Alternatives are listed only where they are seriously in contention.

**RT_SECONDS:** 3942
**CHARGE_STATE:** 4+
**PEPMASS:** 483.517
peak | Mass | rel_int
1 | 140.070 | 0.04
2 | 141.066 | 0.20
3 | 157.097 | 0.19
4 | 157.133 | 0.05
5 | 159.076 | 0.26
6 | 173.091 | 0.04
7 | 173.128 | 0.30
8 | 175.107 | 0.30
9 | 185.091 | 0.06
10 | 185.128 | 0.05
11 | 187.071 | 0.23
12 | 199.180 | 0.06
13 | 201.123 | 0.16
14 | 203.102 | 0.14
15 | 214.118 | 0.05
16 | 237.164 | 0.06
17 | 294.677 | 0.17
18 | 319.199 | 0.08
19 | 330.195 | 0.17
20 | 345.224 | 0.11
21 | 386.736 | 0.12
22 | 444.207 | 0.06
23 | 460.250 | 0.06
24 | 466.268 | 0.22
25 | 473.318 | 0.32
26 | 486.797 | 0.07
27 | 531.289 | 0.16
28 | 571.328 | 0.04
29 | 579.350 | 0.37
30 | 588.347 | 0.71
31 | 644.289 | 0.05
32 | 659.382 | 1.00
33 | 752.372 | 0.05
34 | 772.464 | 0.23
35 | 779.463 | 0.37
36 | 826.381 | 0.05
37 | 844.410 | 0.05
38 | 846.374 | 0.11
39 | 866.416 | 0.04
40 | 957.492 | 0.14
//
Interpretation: TTAEKDEALSLIAN(deam)GLRK
Reliability: 90%
Mods: deamidation on N14
Theoretical neutral mass: 1930.0371 Da
Bond coverage: 7 of 17
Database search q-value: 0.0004
Source protein: Gamma-glutamyl phosphate reductase (proA, P39821)
Position in protein: 22-39
Order taken from the database: A3-A8, S10-L11, G15-K18
Peak labels: int(AL-28) 157.133, int(AN(deam)-28) 159.076, int(TA) 173.091, int(LS-28) 173.128, a2 175.107, b2-18 185.091, int(AL) 185.128, int(AN(deam)) 187.071, int(LS) 201.123, b2 203.102, y4^2 237.164, y5^2 294.677, y6^2 330.195, y7^2 386.736, int(AEKD) 444.207, y4 473.318, y9^2 486.797, y5 588.347, y6 659.382, y7 772.464, b8 846.374

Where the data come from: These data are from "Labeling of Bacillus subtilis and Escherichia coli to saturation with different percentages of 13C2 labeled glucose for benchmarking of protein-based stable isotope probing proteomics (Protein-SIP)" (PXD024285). The study's record names Escherichia coli and Bacillus subtilis subsp. subtilis 6051-HGW. Sample details: strain: ATCC 6051; material: cells; medium: Bacillus minimal medium with glucose; treatment: glucose-2-13C labeling; dose: 0% 13C2 glucose (natural abundance). The protein sample was treated with trypsin for digestion. The spectra come from Q Exactive Plus, and fragmentation was by HCD.